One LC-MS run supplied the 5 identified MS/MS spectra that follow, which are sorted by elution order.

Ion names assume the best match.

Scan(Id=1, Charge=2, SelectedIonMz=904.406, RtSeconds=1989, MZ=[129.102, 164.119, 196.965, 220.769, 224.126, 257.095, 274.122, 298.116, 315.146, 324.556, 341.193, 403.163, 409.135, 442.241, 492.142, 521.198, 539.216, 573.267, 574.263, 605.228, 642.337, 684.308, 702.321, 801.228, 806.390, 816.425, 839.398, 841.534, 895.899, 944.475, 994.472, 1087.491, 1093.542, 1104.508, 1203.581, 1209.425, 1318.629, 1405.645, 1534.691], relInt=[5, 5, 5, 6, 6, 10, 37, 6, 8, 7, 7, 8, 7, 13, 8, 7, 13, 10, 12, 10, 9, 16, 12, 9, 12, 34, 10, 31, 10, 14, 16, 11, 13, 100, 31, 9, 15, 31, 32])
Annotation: {"341.193": "y3 +GHK", "442.241": "y4 +T", "816.425": "y8", "944.475": "y9 +Q", "1104.508": "y10 +C(+57.02)", "1203.581": "y11 +V", "1318.629": "y12 +D", "1405.645": "y13 +S", "1534.691": "y14 +E", "274.122": "b2 +LC(+57.02)", "403.163": "b3 +E", "605.228": "b5 +SD", "129.102": "y1-18", "1087.491": "y10-17", "895.899": "precursor-17(2+)", "492.142": "internal-C(+57.02)ESD"}
Candidate peptides:
* LC(+57.02)ESDVC(+57.02)QSSSLTGHK (99%)
Chemical formula: C71H118N22O29S2 | Monoisotopic mass: 1806.7876 Da | From protein: Zinc finger and SCAN domain-containing protein 26 (ZSCAN26, Q16670) | Position in protein: 258-273 | Order taken from the database: L1-C2, S9-L12, G14-K16

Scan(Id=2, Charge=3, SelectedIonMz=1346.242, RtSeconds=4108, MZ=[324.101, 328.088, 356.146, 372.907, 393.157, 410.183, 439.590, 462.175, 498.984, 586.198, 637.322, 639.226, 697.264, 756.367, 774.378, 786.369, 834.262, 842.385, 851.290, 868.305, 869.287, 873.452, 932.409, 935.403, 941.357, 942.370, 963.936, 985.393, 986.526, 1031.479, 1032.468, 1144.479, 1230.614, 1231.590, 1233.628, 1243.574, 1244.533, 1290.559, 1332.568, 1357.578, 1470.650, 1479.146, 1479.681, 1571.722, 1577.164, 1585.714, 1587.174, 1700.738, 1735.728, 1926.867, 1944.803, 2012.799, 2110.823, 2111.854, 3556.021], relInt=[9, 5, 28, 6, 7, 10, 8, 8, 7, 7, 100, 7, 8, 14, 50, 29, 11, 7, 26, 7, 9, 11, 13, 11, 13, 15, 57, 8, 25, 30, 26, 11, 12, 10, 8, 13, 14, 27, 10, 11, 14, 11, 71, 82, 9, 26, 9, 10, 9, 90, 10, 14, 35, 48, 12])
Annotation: {"637.322": "y5", "774.378": "y6 +H", "873.452": "y7 +V", "986.526": "y8 +L", "1230.614": "y10 +ED", "1571.722": "y13 +PED", "786.369": "y13(2+)", "1700.738": "y14 +E", "1926.867": "y16 +PE", "963.936": "y16(2+)", "1479.146": "y24(2+)", "393.157": "b2 +(+43.01)-WY", "868.305": "b6", "2110.823": "b16", "756.367": "y6-18", "842.385": "y14-17(2+)", "1470.650": "y24-17(2+)", "851.290": "b6-17", "324.101": "internal-YC(+57.02)", "356.146": "internal-PEE", "586.198": "internal-PEDED", "697.264": "internal-PEEPED"}
Candidate peptides:
* (+43.01)-WYC(+57.02)SNNPDPQFRNC(+57.02)EVPEEPEDEDLVHPTYEK (90%)
Chemical formula: C174H246N46O62S2 | Monoisotopic mass: 4035.6952 Da | From protein: MORC family CW-type zinc finger protein 3 (MORC3, Q14149) | Position in protein: 433-464 | Order taken from the database: W1-Y2, C3-N6, P7-D8, P9-V16, P17-E18, P20-D22, E23-D24, P28-K32

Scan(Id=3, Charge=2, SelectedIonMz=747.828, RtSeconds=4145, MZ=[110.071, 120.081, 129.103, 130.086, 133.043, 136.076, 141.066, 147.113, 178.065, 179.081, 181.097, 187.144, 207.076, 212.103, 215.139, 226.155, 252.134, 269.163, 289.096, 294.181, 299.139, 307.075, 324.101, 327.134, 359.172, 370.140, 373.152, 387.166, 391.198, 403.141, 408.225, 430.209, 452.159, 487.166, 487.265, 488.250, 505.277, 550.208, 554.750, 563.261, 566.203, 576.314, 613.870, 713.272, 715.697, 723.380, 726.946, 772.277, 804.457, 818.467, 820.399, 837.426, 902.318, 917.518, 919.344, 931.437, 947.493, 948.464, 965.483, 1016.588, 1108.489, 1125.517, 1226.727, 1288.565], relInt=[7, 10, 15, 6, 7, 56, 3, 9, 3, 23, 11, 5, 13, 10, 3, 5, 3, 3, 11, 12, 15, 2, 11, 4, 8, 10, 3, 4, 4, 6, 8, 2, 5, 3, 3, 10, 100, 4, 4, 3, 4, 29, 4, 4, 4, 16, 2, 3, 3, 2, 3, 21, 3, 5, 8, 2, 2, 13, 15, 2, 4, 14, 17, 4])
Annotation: {"147.113": "y1 +K", "294.181": "y2 +F", "408.225": "y3 +N", "505.277": "y4 +P", "576.314": "y5 +A", "723.380": "y6 +F", "837.426": "y7 +N", "965.483": "y8 +Q", "1125.517": "y9 +C(+57.02)", "563.261": "y9(2+)", "207.076": "b1 +(+43.01)-Y", "370.140": "b2 +Y", "772.277": "b5 +C(+57.02)QN", "919.344": "b6 +F", "129.103": "y1-18", "130.086": "y1-17", "391.198": "y3-17", "487.265": "y4-18", "488.250": "y4-17", "820.399": "y7-17", "948.464": "y8-17", "1108.489": "y9-17", "554.750": "y9-17(2+)", "902.318": "b6-17", "179.081": "a1", "212.103": "internal-PN", "289.096": "internal-C(+57.02)Q", "324.101": "internal-YC(+57.02)", "359.172": "internal-PNF", "403.141": "internal-C(+57.02)QN", "430.209": "internal-NFAP", "452.159": "internal-YC(+57.02)Q", "550.208": "internal-C(+57.02)QNF", "566.203": "internal-YC(+57.02)QN", "120.081": "imm F", "133.043": "imm C(cam)", "136.076": "imm Y"}
Candidate peptides:
* (+43.01)-YYC(+57.02)QNFAPNFK (99%)
Chemical formula: C69H91N17O19S | Monoisotopic mass: 1493.6398 Da | From protein: Nucleus accumbens-associated protein 1 (NACC1, Q96RE7) | Position in protein: 442-452 | Order taken from the database: none

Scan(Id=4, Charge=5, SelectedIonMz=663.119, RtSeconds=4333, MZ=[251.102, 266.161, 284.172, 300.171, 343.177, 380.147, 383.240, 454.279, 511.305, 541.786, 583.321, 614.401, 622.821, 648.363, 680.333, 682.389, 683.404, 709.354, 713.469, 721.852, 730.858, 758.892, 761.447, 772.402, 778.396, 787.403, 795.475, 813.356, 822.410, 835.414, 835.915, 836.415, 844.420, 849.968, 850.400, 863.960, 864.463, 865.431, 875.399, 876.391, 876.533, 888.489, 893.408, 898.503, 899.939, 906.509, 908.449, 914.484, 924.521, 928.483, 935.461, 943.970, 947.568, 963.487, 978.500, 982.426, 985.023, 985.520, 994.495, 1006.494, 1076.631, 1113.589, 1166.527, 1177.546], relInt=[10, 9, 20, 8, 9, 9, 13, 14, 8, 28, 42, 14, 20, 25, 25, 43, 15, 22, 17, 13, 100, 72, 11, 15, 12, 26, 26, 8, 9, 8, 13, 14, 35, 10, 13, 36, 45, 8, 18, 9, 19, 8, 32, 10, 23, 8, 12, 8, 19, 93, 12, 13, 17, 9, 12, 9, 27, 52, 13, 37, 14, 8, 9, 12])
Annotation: {"284.172": "y2 +HK", "383.240": "y3 +V", "511.305": "y4 +Q", "648.363": "y5 +H", "761.447": "y6 +I", "898.503": "y7 +H", "300.171": "y7(3+)", "1113.589": "y9 +NT", "622.821": "y10(2+) +M", "680.333": "y11(2+) +D", "730.858": "y12(2+) +T", "787.403": "y13(2+) +L", "844.420": "y14(2+) +N", "908.449": "y15(2+) +Q", "943.970": "y16(2+) +A", "994.495": "y17(2+) +T", "343.177": "b2 +(+43.01)-LW", "893.408": "b6", "1006.494": "b7 +L", "1166.527": "b8 +C(+57.02)", "266.161": "y2-18", "721.852": "y12-18(2+)", "778.396": "y13-18(2+)", "835.414": "y14-18(2+)", "835.915": "y14-17(2+)", "899.939": "y15-17(2+)", "935.461": "y16-17(2+)", "875.399": "b6-18", "876.391": "b6-17", "978.500": "a7", "836.415": "y14-17(2+) 13C"}
Candidate peptides:
* (+43.01)-LWFRC(+57.02)SLC(+57.02)SATAQNLTDMNTHIHQVHK (99%)
Chemical formula: C141H219N45O42S3 | Monoisotopic mass: 3310.5546 Da | From protein: E3 SUMO-protein ligase ZNF451 (ZNF451, Q9Y4E5) | Position in protein: 751-777 | Order taken from the database: L1-W2, F3-S6, S9-A10, N19-T20, H26-K27

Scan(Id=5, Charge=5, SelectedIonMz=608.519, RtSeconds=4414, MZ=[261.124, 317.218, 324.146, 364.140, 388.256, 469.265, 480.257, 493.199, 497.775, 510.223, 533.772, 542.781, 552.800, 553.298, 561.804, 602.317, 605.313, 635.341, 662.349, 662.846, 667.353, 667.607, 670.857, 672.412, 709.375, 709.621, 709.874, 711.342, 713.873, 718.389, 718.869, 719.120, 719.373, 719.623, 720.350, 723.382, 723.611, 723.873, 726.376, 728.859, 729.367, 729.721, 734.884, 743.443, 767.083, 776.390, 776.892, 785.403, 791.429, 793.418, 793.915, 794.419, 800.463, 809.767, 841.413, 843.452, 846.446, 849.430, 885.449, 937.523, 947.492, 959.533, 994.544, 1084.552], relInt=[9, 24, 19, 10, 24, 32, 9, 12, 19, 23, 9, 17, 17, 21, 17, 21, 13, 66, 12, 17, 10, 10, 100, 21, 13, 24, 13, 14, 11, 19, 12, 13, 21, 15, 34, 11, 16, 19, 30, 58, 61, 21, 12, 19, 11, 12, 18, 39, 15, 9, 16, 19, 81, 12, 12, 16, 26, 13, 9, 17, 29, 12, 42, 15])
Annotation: {"317.218": "y3 +GLK", "388.256": "y4 +A", "743.443": "y8", "800.463": "y9 +G", "937.523": "y10 +H", "469.265": "y10(2+)", "994.544": "y11 +G", "497.775": "y11(2+)", "561.804": "y12(2+) +Q", "635.341": "y13(2+) +F", "670.857": "y14(2+) +A", "734.884": "y15(2+) +Q", "791.429": "y16(2+) +L", "767.083": "y22(3+)", "809.767": "y24(3+) +GA", "843.452": "y25(3+) +T", "510.223": "b3 +WWH", "728.859": "b12(2+)", "785.403": "b13(2+) +L", "849.430": "b14(2+) +Q", "726.376": "y15-17(2+)", "720.350": "b12-17(2+)", "776.390": "b13-18(2+)", "776.892": "b13-17(2+)", "324.146": "internal-WH", "729.367": "b12(2+) 13C"}
Candidate peptides:
* WWHTGALYRIGDLQAFQGHGAGNLAGLK at M+1 (90%)
Chemical formula: C140H205N41O36 | Monoisotopic mass: 3036.5471 Da | From protein: Amino acid transporter heavy chain SLC3A2 (SLC3A2, P08195) | Position in protein: 218-245 | Order taken from the database: W1-H3, G5-A6, L7-D12, A21-L24, G26-K28

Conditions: Organism(s): Homo sapiens. Sample conditions: strain: U2OS; treatment: untreated; time: 0 h; extract: His10-SUMO-2 conjugate purification (denaturing). The enzyme used for digestion was trypsin. The method of fragmentation was HCD.